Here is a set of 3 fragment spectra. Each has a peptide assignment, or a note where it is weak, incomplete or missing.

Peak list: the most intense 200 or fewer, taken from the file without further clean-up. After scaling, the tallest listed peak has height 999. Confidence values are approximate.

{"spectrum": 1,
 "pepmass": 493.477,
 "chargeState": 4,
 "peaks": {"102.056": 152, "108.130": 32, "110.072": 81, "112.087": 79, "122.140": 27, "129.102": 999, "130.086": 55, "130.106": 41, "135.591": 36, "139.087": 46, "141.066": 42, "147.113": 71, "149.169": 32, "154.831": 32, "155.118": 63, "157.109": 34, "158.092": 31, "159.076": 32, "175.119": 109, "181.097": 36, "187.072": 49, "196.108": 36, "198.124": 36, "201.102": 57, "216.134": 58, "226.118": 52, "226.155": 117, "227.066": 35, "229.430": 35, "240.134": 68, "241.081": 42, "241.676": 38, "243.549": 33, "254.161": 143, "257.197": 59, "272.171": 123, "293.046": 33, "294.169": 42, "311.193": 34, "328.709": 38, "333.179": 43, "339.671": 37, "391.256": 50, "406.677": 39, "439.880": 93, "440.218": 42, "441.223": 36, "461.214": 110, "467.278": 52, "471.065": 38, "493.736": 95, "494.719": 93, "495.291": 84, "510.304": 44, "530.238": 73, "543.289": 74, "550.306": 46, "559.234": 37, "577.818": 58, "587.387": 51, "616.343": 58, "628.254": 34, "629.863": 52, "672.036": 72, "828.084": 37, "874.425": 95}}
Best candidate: unassigned

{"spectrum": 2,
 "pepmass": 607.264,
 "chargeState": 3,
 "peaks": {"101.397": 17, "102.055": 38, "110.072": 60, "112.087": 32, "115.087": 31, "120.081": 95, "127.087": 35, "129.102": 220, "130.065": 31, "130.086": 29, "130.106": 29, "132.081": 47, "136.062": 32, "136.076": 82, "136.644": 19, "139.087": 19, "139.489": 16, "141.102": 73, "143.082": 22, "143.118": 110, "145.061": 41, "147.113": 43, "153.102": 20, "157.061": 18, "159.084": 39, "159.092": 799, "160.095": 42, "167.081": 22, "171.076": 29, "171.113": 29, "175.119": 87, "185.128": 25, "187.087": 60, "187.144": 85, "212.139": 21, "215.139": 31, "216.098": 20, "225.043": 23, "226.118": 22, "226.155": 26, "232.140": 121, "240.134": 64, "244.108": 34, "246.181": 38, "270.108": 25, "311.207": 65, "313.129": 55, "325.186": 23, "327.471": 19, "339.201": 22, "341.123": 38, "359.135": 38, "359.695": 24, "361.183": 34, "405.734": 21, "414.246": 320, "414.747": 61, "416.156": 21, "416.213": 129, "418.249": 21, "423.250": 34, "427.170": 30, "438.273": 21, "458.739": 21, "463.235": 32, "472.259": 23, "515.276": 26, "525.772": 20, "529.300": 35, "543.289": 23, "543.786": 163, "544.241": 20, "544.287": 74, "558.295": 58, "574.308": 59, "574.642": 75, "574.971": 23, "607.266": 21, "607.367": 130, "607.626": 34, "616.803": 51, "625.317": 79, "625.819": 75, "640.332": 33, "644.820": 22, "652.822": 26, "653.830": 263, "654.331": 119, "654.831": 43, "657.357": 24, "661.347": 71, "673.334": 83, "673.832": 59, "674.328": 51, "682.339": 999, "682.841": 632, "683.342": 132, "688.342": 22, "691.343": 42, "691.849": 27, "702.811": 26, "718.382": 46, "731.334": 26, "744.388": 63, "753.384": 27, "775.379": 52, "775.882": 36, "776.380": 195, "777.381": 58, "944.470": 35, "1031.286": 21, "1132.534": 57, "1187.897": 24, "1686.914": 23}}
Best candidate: DGWGGYGSDKRLS(+79.97)EGR (confidence 95%)
Elemental formula: C73H111N24O29P; Calculated mass: 1818.7686 Da; Explained intensity: 57%; Species: Homo sapiens; Order not shown by the fragments: D1-W3, G5-D9, K10-S13
Ions assigned: 102.055 is E immonium, 112.087 is R-NH3 immonium, 136.076 is Y immonium, 145.061 is a2, 159.092 is W immonium, 160.095 is W immonium M+1, 175.119 is y1, 232.140 is y2, 244.108 is int(GW), 341.123 is b3-H2O, 359.135 is b3, 361.183 is y3, 414.246 is y7-H3PO4^2+, 414.747 is y7-H3PO4^2+ M+1, 416.156 is b4, 463.235 is y7^2+, 515.276 is y9-H3PO4^2+, 543.289 is y5-H3PO4, 543.786 is y10-H3PO4^2+, 544.287 is y10-H3PO4^2+ M+1, 607.266 is parent^3+, 625.317 is y11-H3PO4^2+, 625.819 is y11-H3PO4^2+ M+1, 653.830 is y12-H3PO4^2+, 654.331 is y12-H3PO4^2+ M+1, 654.831 is y12-H3PO4^2+ M+2, 682.339 is y13-H3PO4^2+, 682.841 is y13-H3PO4^2+ M+1, 683.342 is y13-H3PO4^2+ M+2, 702.811 is y12^2+, 731.334 is y13^2+, 775.379 is y14-H3PO4^2+, 775.882 is y14-H3PO4^2+ M+1

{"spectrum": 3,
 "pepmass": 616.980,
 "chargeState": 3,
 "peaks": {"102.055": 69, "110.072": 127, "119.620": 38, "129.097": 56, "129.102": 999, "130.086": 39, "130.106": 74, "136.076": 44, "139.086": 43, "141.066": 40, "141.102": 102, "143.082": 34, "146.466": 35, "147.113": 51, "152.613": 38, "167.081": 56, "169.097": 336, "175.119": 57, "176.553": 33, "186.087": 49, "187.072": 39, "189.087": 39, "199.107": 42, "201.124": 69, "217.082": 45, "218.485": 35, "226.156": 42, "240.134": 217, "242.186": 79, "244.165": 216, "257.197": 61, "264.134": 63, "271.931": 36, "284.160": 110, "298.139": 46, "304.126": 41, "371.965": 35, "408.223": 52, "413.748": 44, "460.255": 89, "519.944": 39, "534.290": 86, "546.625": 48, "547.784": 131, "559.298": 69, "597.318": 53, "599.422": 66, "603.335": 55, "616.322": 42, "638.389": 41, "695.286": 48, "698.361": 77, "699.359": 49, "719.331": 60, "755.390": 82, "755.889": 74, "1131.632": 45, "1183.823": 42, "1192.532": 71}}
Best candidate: unidentified

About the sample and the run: Organism of origin: Homo sapiens. Instrument for these spectra: Q Exactive HF.